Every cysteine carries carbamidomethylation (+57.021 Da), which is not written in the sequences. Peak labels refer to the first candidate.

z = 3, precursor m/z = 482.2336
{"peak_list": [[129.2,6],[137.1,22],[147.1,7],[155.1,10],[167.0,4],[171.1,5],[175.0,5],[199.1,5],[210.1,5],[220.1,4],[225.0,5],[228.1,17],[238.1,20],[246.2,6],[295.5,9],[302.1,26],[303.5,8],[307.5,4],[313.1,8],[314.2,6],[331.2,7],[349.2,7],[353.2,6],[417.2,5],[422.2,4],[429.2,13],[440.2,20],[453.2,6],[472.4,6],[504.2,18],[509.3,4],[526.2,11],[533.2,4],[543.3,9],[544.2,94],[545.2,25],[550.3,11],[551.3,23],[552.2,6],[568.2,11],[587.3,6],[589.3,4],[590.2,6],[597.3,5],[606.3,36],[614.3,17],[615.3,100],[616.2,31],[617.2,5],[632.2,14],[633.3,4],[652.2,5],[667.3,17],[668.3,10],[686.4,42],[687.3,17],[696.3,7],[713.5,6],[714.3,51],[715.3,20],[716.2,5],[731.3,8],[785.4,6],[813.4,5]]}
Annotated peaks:
155.1 → y1
302.1 → y2
417.2 → y3
504.2 → y4
632.2 → y5
731.3 → y6
429.2 → b3
544.2 → b4
615.3 → b5
714.3 → b6
813.4 → b7
137.1 → y1-H2O
614.3 → y5-H2O
526.2 → b4-H2O
597.3 → b5-H2O
696.3 → b6-H2O
545.2 → b4 isotope
616.2 → b5 isotope
633.3 → y5 isotope
715.3 → b6 isotope
Ranking: {"R(+10.01)FDDAVVQSDM(+15.99)K(+8.01)": 0.99}
Elemental formula: C47[13C]12H95N11[15N]6O22S
Share of listed intensity explained: 54%
Bond coverage: 9 of 11
Taxon: Homo sapiens
Observed mass: 1443.679 Da

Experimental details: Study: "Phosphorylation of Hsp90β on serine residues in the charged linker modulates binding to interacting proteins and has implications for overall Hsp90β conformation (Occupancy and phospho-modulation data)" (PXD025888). Sample organism: Homo sapiens. The peptides were measured on Orbitrap Fusion. MS2 resolution: low (0.5 m/z tolerance).